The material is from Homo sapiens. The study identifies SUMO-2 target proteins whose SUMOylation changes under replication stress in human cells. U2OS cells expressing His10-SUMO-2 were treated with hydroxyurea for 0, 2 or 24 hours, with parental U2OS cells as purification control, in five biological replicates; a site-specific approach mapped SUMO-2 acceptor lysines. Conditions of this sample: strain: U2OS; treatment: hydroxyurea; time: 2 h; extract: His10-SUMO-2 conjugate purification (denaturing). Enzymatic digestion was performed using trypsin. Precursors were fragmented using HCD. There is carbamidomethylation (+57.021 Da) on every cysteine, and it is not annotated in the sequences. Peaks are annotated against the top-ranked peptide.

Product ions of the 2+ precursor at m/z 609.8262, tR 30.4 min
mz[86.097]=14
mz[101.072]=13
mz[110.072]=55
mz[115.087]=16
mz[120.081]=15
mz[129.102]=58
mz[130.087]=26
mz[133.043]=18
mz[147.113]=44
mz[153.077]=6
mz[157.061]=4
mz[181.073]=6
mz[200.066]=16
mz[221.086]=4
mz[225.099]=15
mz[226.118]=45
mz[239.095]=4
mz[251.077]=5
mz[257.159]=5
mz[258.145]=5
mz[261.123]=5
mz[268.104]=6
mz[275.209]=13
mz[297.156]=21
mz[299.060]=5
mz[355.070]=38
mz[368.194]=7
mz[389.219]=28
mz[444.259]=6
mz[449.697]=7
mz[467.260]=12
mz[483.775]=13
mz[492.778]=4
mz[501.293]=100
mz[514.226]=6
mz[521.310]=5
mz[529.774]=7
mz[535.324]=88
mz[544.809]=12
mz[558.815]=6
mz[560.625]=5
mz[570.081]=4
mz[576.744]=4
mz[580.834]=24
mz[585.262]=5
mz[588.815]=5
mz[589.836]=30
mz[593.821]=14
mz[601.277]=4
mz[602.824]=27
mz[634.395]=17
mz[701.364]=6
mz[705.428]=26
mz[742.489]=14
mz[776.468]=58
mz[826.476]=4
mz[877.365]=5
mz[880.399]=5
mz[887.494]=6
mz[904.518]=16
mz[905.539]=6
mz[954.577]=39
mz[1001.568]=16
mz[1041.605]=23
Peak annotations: 147.113 y(1), 275.209 y(2), 535.324 y(4), 634.395 y(5), 705.428 y(6), 776.468 y(7), 904.518 y(8), 1001.568 y(9), 501.293 y(9)^2, 544.809 y(10)^2, 514.226 b(5), 585.262 b(6), 129.102 y(1)-H2O, 130.087 y(1)-NH3, 887.494 y(8)-NH3, 492.778 y(9)-NH3^2, 200.066 b(2)-H2O, 226.118 int. PQ, 261.123 int. PY, 297.156 int. PQA, 368.194 int. PQAA, 389.219 int. PYK, 467.260 int. PQAAV, 101.072 Q immonium
Assignment: (carb)-SSPQAAVPYKK
ID confidence: 99%
Precursor mass error: -2.1 ppm; Share of listed intensity explained: 57%; Taxon: Homo sapiens; Order not shown by the fragments: P8-Y9